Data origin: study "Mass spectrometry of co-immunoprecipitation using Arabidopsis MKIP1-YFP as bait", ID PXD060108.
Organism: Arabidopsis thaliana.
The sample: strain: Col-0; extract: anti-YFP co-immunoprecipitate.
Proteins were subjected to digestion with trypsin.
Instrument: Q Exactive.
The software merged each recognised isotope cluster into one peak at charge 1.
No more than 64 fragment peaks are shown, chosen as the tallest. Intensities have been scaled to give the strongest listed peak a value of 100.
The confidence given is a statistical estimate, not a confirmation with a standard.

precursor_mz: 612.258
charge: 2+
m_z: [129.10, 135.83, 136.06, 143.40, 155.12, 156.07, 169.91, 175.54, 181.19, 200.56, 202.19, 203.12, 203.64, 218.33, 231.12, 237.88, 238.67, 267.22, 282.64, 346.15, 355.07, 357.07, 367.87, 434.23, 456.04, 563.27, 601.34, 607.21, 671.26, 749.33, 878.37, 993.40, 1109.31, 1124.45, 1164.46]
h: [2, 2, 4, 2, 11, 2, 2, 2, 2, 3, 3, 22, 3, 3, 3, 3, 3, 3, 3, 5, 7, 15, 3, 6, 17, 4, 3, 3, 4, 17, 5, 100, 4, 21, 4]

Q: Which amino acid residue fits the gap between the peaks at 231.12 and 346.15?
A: The gap amounts to 115.03; the matching residue is aspartate (D) at residue mass 115.03.

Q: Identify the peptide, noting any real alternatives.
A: VMDEGEEGTEK, 99%

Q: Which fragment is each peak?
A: y4 (434.23) | y5 (563.27) | y7 (749.33) | y8 (878.37) | y9 (993.40) | y10 (1124.45) | b2 (231.12) | b3 (346.15) | y1-H2O (129.10) | a2 (203.12)

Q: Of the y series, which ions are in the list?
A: y4, y5, y7, y8, y9 and y10.

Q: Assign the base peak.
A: m/z 993.40 = y9; the last 9 residues (DEGEEGTEK), charge 1+.

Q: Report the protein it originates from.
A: Protein TIC 214 (TIC214, P56785), residues 50 to 60; number of other genes with the same peptide: 3.